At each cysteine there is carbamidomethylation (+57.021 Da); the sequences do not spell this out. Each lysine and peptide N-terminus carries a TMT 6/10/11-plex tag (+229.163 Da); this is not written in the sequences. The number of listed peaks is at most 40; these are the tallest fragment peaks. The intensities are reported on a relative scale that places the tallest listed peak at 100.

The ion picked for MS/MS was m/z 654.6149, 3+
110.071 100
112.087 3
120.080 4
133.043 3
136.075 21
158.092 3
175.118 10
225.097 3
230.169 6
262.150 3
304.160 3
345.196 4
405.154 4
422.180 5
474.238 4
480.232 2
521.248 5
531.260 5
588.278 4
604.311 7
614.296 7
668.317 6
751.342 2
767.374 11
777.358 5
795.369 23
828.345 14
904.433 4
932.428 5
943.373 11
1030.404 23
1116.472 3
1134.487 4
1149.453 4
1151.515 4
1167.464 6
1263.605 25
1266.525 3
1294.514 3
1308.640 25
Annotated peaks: {"y1 +R": 175.118, "y2 +S": 262.150, "y3 +C": 422.180, "y4 +V": 521.248, "y5 +F": 668.317, "y6 +C": 828.345, "y7 +D": 943.373, "y8 +S": 1030.404, "y9 +H": 1167.464, "b1 +D": 345.196, "b2 +E": 474.238, "b3 +G": 531.260, "b5 +TY": 795.369, "b6 +H": 932.428, "b8 +SD": 1134.487, "b9 +C": 1294.514, "y1-NH3": 158.092, "y3-NH3": 405.154, "y9-H2O": 1149.453, "b4-H2O": 614.296, "b5-H2O": 777.358, "b8-H2O": 1116.472, "a5": 767.374, "a6": 904.433, "a9": 1266.525, "int(HS)": 225.097, "immonium H": 110.071, "immonium R-NH3": 112.087, "immonium F": 120.080, "immonium C(cam)": 133.043, "immonium Y": 136.075, "tag ion": 230.169}
Peptide matches:
1. DEGTYHSDCFVCSR 99%
PTMs: only the fixed ones
Elemental formula: C78[13C]4H121N22[15N]O29S2
Precursor error: -0.9 ppm
Cleavages seen: 12 of 13
Protein's organism: Nematostella vectensis

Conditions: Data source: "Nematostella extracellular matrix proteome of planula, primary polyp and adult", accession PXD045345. The sample was prepared from Nematostella vectensis. Sample conditions: material: decellularized mesoglea (extracellular matrix). Cleavage enzyme: trypsin. Spectrometer: Q Exactive.